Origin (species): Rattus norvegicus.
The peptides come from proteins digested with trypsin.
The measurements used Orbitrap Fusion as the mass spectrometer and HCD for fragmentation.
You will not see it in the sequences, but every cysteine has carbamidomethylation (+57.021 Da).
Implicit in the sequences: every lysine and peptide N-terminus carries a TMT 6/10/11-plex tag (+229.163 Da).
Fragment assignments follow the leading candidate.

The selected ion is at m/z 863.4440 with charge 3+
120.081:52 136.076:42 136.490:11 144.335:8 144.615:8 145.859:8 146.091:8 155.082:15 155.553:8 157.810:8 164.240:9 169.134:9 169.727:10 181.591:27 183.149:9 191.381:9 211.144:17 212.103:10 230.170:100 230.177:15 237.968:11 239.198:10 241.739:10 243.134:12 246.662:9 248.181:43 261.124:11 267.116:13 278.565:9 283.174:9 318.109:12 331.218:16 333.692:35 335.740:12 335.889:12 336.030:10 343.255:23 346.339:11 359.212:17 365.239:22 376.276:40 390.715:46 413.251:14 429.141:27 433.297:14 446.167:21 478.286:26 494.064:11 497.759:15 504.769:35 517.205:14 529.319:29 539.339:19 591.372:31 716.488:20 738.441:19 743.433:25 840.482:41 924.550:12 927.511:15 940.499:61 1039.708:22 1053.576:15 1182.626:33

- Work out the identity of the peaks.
  376.276  y1
539.339  y2
743.433  y4
840.482  y5
927.511  y6
331.218  b1
478.286  b2
591.372  b3
738.441  b4
940.499  b6
1053.576  b7
1182.626  b8
120.081  Imm-F
136.076  Imm-Y
230.170  cleaved tag

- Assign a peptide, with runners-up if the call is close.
  TFIFSDLEYMGQSPGFYK
Est. probability: 99%